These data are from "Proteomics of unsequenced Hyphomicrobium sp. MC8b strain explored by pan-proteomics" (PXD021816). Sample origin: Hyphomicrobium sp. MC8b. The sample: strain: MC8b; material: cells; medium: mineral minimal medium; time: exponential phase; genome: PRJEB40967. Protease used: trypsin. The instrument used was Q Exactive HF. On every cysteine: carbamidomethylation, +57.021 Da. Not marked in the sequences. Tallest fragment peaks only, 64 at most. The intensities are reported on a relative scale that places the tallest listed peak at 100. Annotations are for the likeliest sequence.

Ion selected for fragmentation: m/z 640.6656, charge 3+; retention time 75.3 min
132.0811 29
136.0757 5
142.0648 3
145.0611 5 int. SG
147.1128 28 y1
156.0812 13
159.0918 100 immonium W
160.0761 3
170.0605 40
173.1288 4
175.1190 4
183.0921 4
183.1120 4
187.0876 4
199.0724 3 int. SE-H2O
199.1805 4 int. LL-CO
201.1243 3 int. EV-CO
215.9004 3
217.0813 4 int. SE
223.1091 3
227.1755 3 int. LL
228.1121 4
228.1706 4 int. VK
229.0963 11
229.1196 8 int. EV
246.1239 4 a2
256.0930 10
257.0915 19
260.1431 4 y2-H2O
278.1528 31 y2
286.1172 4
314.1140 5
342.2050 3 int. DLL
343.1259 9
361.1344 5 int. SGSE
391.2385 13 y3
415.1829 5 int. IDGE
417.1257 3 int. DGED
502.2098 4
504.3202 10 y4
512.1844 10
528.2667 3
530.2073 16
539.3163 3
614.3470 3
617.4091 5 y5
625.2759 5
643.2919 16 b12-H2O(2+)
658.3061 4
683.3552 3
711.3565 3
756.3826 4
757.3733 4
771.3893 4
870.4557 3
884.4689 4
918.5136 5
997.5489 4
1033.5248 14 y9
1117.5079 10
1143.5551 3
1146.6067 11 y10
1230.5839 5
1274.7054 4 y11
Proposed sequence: WSGSEVKIDGEDLLIMK
Confidence: 99%
Could also be: none close
PTMs: none | Formula: C85H138N20O28S | Monoisotopic mass: 1918.9710 Da | Error: +2.1 ppm | Share of listed intensity explained: 51% | Bonds covered: 8 of 16 | Order not shown by the fragments: W1-V6, D9-D12